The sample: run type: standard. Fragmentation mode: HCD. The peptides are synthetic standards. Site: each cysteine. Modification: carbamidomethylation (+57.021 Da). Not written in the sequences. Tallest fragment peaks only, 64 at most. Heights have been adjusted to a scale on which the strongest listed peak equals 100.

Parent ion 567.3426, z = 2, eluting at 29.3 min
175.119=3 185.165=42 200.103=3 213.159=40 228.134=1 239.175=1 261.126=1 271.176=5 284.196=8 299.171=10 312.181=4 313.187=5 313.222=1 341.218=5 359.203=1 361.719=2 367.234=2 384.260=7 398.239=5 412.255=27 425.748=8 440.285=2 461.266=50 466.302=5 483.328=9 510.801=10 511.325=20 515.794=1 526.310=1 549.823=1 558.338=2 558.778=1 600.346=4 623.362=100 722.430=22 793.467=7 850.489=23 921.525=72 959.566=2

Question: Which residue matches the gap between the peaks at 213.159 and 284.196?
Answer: The separation is 71.037, consistent with alanine (A) at residue mass 71.037.

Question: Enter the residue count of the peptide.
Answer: Length: 11 residues.

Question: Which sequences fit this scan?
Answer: LVAGAVPTLHR (high)

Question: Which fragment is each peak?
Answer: 623.362 y5; 921.525 y9; 461.266 y9(2+); 185.165 a2; 213.159 b2; 412.255 b5; 850.489 y8; 722.430 y6; 511.325 b6; 510.801 y10(2+); 299.171 internal VAGA; 483.328 a6; 284.196 b3; 425.748 y8(2+); 384.260 a5; 793.467 y7; 341.218 b4; 312.181 y2; 175.119 y1; 200.103 internal AGA; 558.338 precursor-18(2+); 361.719 y6(2+); 959.566 b10; 526.310 y4; 313.222 a4; 228.134 internal VAG